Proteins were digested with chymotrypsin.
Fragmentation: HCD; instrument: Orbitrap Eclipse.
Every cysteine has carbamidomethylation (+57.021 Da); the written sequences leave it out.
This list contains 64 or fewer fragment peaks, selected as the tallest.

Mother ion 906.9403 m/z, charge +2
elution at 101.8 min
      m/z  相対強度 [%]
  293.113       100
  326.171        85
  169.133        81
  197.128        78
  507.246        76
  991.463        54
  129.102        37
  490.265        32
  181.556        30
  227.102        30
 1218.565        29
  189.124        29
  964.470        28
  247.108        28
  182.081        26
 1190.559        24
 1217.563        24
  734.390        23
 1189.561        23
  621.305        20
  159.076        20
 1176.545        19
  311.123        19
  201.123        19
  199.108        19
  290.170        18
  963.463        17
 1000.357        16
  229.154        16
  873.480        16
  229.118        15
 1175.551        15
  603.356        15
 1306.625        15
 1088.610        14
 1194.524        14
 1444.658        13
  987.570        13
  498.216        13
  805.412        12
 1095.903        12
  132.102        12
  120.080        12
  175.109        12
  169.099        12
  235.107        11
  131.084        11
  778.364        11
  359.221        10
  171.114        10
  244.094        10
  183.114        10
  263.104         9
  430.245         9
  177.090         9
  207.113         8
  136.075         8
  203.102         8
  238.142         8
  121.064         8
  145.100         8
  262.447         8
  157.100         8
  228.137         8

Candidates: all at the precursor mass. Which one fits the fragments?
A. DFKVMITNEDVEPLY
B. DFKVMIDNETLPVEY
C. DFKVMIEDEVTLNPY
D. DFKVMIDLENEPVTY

B, peptide DFKVMIDNETLPVEY. b and y ions matched to peaks: 5 for A, 10 for B, 5 for C and 6 for D.

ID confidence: confident
Identified fragments: imm F = 120.080 | imm Y = 136.075 | y1 = 182.081 | a2 = 235.107 | b2 = 263.104 | y2-H2O = 293.113 | y2 = 311.123 | PVE internal = 326.171 | b4 = 490.265 | y4 = 507.246 | b5 = 621.305 | b6 = 734.390 | b8 = 963.463 | y8 = 964.470 | b10-H2O = 1175.551 | b10-H2O+i = 1176.545 | b11 = 1306.625